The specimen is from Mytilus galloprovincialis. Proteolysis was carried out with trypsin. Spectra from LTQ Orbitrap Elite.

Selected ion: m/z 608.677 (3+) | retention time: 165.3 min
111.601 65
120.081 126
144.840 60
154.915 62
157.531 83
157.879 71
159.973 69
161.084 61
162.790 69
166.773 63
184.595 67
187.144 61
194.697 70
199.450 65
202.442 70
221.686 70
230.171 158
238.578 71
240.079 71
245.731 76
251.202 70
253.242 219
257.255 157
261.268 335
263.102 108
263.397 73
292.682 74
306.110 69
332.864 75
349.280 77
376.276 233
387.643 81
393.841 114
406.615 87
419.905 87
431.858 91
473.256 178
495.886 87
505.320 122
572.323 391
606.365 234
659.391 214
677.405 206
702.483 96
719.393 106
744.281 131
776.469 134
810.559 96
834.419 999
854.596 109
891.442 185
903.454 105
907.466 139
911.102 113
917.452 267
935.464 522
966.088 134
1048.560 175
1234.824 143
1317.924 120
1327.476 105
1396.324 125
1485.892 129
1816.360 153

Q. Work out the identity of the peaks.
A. y1 at 376.276; y2 at 505.320; y3 at 606.365; y4 at 677.405; y5 at 776.469; b2 at 473.256; b3 at 572.323; b4 at 719.393; b5 at 834.419; b6 at 935.464; b7 at 1048.560; y4-18 at 659.391; b6-18 at 917.452; a6 at 907.466; internal-FD at 263.102; immonium F at 120.081; intact tag at 230.171

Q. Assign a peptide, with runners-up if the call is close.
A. (tmt)-QDVFDTLVATEK(tmt) (0.99)

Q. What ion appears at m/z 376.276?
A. The signal at m/z 376.276 is annotated y1: the last residue (K), charge 1+.

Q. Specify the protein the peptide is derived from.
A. Patched 1 (MGAL_10B005736, A0A8B6DY98), residues 1076 to 1087.